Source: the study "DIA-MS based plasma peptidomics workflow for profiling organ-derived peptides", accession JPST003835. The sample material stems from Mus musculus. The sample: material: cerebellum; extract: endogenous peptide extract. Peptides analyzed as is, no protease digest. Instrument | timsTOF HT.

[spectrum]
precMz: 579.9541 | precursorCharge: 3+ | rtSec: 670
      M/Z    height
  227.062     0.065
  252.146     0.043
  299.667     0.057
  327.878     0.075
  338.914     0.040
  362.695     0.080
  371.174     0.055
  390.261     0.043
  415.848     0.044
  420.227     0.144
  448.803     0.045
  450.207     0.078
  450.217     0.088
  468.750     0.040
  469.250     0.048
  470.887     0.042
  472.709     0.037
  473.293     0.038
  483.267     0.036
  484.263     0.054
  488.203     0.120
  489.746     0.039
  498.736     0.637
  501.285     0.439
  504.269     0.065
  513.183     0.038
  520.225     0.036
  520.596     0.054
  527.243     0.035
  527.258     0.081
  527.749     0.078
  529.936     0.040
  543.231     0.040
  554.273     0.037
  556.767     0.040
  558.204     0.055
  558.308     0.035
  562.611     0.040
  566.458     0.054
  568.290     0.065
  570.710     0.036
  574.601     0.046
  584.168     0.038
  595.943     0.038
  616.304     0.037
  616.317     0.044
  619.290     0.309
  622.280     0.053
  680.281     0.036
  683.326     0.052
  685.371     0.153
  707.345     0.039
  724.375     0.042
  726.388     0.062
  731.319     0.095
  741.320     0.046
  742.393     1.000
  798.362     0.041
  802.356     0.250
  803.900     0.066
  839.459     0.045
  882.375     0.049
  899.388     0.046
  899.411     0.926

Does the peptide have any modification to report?
No, none.

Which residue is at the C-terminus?
Asparagine, symbol N.

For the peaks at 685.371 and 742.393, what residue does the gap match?
The gap amounts to 57.022; the matching residue is glycine (G) at residue mass 57.021.

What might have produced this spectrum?
KMLQPSGPPADKPEEN - 99%

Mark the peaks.
299.667 -> b5²⁺, 362.695 -> b7-H2O²⁺, 420.227 -> b8²⁺, 450.207 -> y8²⁺, 468.750 -> b9²⁺, 473.293 -> a4, 483.267 -> b4-H2O, 484.263 -> b4-NH3, 488.203 -> y4, 498.736 -> y9²⁺, 501.285 -> b4, 504.269 -> b10²⁺, 527.243 -> y10²⁺, 616.304 -> y5, 619.290 -> y12²⁺, 683.326 -> y13²⁺, 685.371 -> b6, 724.375 -> b7-H2O, 731.319 -> y6, 742.393 -> b7, 802.356 -> y7, 839.459 -> b8, 882.375 -> y8-NH3, 899.411 -> y8

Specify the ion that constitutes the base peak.
The peak at m/z 742.393 is the ion b7, which here means the first 7 residues (KMLQPSG), charge 1+.

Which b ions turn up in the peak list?
b4, b5, b6, b7, b8, b9 and b10.

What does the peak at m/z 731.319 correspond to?
Ion: y6. m/z: 731.319. Corresponds to the last 6 residues (DKPEEN), charge 1+.

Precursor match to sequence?
Error in ppm: +0.1 (calculated m/z 579.9541).